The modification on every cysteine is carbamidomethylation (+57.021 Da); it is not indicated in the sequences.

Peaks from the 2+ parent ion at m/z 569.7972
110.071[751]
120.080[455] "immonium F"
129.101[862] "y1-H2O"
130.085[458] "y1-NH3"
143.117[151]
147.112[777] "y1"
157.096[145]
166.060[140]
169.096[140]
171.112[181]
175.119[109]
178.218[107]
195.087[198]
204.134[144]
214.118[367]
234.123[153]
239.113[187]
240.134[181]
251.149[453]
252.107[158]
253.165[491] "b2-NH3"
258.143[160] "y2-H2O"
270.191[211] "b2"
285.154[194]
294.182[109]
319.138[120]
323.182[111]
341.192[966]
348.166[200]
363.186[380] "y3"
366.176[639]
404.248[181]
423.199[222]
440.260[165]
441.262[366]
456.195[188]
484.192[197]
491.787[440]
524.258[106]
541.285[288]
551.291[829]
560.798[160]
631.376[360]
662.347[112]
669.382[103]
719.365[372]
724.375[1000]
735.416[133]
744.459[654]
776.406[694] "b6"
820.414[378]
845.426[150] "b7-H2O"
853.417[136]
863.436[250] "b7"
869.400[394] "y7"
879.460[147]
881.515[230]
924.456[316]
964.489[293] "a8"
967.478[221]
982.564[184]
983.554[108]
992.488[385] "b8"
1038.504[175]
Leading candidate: IRPFFDSEK
How sure: probable, 95%
Modifications: none
Molecular formula: C53H79N13O15
Calculated mass: 1137.5819 Da
Intensity explained: 30%
Bonds covered: 4 of 8
Source protein: Maestro heat-like repeat-containing protein family member 1 (MROH1, Q8NDA8)
Species: Homo sapiens
Order not fixed by the main ion series: I1-R2, P3-D6
Further peaks fit a co-eluting peptide: GVTHLNISGLK (2+), giving b2 = 157.096, y4 = 404.248, y6 = 631.376, b7 = 735.416, y7 = 744.459, b9 = 879.460, y8 = 881.515, y9 = 982.564

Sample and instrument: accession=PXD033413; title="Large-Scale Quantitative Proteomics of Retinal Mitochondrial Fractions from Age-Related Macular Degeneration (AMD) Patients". Material from Homo sapiens was analysed. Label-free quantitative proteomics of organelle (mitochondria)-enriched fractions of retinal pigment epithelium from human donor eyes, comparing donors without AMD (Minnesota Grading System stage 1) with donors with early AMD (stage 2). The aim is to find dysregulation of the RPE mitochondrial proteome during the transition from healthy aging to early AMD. Sample details: material: retinal pigment epithelium, organelle-enriched fraction; clinical group: no AMD (Minnesota Grading System stage 1). Digestion: trypsin. The data come from Orbitrap Fusion Lumos.